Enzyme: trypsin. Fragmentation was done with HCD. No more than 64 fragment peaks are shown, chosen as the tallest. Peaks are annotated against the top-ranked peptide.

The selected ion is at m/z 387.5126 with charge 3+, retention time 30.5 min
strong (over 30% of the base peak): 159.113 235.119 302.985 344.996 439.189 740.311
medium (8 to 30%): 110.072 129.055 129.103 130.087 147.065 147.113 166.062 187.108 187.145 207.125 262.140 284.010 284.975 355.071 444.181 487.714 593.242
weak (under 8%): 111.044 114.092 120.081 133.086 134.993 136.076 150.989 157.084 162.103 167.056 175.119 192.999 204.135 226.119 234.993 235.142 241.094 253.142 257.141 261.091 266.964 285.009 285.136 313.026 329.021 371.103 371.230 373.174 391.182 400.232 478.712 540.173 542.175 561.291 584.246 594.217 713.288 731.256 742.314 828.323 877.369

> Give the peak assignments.
147.113  y(1)
262.140  y(2)
391.182  y(3)
593.242  y(5)
740.311  y(6)
877.369  y(7)
439.189  y(7)^2+
487.714  y(8)^2+
187.108  b(2)
129.103  y(1)-H2O
130.087  y(1)-NH3
373.174  y(3)-H2O
478.712  y(8)-H2O^2+
159.113  a(2)
207.125  int(PH-CO)
235.119  int(PH)
257.141  int(HF-CO)
285.136  int(HF)
584.246  int(PHFSD)
713.288  int(PHFSDE)
110.072  H immonium
120.081  F immonium

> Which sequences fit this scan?
1) SVPHFSDEDK (0.99)

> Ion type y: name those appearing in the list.
y1, y2, y3, y5, y6, y7 and y8.

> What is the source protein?
Neuroendocrine protein 7B2 (SCG5, P05408), residues 200 to 209.